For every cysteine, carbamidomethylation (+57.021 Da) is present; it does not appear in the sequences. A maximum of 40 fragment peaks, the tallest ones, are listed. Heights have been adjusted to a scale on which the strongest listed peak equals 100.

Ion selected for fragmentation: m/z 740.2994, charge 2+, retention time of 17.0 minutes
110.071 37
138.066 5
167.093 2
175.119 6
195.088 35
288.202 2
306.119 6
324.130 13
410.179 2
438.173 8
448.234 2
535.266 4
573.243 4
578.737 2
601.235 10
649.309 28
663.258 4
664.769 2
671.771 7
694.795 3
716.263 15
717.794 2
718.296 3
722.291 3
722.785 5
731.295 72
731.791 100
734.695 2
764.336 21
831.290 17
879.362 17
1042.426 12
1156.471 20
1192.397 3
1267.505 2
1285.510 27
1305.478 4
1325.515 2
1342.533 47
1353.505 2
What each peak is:
- y1, 175.119
- y2, 288.202
- y3, 448.234
- y4, 535.266
- y5, 649.309
- y6, 764.336
- y7, 879.362
- y8, 1042.426
- y9, 1156.471
- y9++, 578.737
- y10, 1285.510
- y11, 1342.533
- y11++, 671.771
- b2, 195.088
- b3, 324.130
- b4, 438.173
- b5, 601.235
- b6, 716.263
- b7, 831.290
- b10, 1192.397
- b11, 1305.478
- y10-H2O, 1267.505
- y11-NH3, 1325.515
- y11-NH3++, 663.258
- b3-H2O, 306.119
- a2, 167.093
- a4, 410.179
- a5, 573.243
- precursor-H2O++, 731.295
- precursor-NH3++, 731.791
- immonium H, 110.071
Proposed peptide: HGENYDDNSCLR
Assignment confidence: 0.99
Could also be: n/a
Molecular formula: C58H86N20O24S
Calculated mass: 1478.5845 Da
Error: -0.1 ppm
Intensity explained: 95%
Precursor neutral mass: 1478.584 Da
Residues the ladder does not order: none

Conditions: The sample: run type: standard. Fragmentation | HCD. The sample consists of synthetic peptides.